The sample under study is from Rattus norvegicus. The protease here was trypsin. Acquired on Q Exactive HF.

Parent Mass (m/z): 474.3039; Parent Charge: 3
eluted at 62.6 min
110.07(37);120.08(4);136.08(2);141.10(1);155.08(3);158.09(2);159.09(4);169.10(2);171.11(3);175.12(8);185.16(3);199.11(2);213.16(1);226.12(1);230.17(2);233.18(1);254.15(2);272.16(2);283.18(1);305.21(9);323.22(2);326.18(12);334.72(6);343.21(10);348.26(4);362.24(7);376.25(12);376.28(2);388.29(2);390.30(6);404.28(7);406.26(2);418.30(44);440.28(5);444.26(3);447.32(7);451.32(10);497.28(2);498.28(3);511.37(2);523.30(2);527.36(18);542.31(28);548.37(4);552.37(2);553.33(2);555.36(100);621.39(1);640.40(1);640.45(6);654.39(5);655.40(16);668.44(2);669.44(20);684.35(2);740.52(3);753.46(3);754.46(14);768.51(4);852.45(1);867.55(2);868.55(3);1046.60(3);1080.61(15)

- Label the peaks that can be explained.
  m/z 175.12: y1 +R
m/z 343.21: y3 +PA
m/z 444.26: y4 +T
m/z 654.39: y6 +LP
m/z 753.46: y7 +V
m/z 418.30: b1 +[+304.2071]-L
m/z 555.36: b2 +H
m/z 668.44: b3 +L
m/z 334.72: b3(2+)
m/z 158.09: y1-NH3
m/z 326.18: y3-NH3
m/z 523.30: y5-H2O
m/z 390.30: a1
m/z 527.36: a2
m/z 640.45: a3
m/z 141.10: int PA-CO
m/z 169.10: int PA
m/z 171.11: int PT-CO
m/z 185.16: int LV-CO
m/z 199.11: int PT
m/z 213.16: int LV
m/z 110.07: immonium H
m/z 305.21: whole tag

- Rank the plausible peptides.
  [+304.2071]-LHLVLPTPAR
Conf.: 99%
Other possibilities: none in contention

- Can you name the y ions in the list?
  y1, y3, y4, y6 and y7.